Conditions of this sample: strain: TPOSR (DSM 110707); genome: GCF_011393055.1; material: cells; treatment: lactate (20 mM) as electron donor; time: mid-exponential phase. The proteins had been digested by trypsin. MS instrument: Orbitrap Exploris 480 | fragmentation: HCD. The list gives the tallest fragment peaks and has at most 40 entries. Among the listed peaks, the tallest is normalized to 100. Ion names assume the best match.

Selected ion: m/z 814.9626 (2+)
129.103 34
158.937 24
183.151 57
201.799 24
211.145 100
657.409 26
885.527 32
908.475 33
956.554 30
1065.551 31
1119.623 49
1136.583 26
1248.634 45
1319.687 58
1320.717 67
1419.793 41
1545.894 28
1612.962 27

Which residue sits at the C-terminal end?
Arginine (R)

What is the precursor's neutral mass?
The value is 1627.911 Da, the product of (m/z − 1.00728) and 2.

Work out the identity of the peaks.
y6 at 657.409 | y8 +DI at 885.527 | y9 +A at 956.554 | y10 +Y at 1119.623 | y11 +E at 1248.634 | y12 +A at 1319.687 | b2 +PL at 211.145 | a2 at 183.151

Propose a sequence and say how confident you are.
1. PLVAEYADILQIGAR [90%]

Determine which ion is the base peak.
The signal at m/z 211.145 is annotated b2: the first 2 residues (PL), charge 1+.

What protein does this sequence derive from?
3-deoxy-7-phosphoheptulonate synthase (aroF, A0A6N7INJ8, Desulfofundulus thermobenzoicus), residues 172 to 186 (other genes whose proteins hold it: 1).

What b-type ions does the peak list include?
b2.